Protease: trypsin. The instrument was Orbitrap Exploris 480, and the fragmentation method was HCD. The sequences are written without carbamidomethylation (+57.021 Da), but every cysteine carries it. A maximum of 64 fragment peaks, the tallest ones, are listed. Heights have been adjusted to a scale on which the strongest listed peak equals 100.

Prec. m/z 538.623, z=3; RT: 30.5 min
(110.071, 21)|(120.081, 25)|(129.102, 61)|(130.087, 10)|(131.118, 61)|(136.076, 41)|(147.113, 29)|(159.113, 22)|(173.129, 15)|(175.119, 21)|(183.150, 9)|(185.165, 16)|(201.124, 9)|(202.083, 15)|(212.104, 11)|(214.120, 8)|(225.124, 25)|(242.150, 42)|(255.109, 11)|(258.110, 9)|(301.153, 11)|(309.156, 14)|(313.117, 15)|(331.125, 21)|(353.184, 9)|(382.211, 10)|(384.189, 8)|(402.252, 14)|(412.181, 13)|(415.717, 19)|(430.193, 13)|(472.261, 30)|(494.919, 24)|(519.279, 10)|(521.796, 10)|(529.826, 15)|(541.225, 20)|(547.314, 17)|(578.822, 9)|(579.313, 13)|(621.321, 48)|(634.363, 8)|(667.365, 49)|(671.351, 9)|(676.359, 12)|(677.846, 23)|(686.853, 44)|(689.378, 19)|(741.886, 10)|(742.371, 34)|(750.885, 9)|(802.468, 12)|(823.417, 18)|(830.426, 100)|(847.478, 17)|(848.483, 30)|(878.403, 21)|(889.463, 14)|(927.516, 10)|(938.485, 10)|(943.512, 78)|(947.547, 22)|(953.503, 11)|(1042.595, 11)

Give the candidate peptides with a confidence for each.
LQESNVLYQHNLR, 0.90

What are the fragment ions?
{"immonium H": 110.071, "immonium Y": 136.076, "y1": 175.119, "int SN": 202.083, "int NV": 214.120, "b2-NH3": 225.124, "b2": 242.150, "int QE": 258.110, "int SNV": 301.153, "int ESN-H2O": 313.117, "int ESN": 331.125, "b3-H2O": 353.184, "y3": 402.252, "y6²⁺": 415.717, "int ESNV": 430.193, "y7²⁺": 472.261, "y8²⁺": 521.796, "y9²⁺": 578.822, "y5": 667.365, "y11-H2O²⁺": 677.846, "y11²⁺": 686.853, "y12-H2O²⁺": 741.886, "y12-NH3²⁺": 742.371, "y12²⁺": 750.885, "y6": 830.426, "y7": 943.512, "y8": 1042.595}

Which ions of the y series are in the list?
y1, y3, y5, y6, y7, y8, y9, y11 and y12.

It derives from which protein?
Signal transducer and activator of transcription 3 (Stat3, P42227), residues 72 to 84.

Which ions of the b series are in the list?
b2.

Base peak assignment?
Peak at m/z 830.426, assigned y6: the last 6 residues (YQHNLR), charge 1+.